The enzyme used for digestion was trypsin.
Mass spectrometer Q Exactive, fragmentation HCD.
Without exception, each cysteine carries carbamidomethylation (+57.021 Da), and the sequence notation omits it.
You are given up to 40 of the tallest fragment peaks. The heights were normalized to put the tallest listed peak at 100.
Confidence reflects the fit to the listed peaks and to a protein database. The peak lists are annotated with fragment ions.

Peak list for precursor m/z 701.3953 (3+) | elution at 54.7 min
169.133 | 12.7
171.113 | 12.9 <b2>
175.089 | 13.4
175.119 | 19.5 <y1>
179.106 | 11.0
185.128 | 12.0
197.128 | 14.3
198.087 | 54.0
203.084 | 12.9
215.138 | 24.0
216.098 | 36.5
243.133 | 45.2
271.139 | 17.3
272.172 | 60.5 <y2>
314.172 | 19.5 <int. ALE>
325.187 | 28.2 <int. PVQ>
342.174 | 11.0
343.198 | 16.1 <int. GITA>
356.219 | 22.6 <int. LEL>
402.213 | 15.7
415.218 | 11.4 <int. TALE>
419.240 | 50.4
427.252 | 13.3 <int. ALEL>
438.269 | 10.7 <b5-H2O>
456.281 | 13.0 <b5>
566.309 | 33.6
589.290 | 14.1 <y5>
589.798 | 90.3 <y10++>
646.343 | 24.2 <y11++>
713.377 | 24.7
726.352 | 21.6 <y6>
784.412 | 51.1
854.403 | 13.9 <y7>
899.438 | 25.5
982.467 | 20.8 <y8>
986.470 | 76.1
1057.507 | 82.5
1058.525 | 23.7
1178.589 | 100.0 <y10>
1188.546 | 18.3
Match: LGITALELLPVQQHTSEPR
Confidence in the match: near certain
Mass error: +5.2 ppm; Bonds covered: 10 of 18; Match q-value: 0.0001; Observed mass: 2101.164 Da; Residues the ladder does not order: L1-G2, I3-A5, L6-L8, P10-V11, T15-E17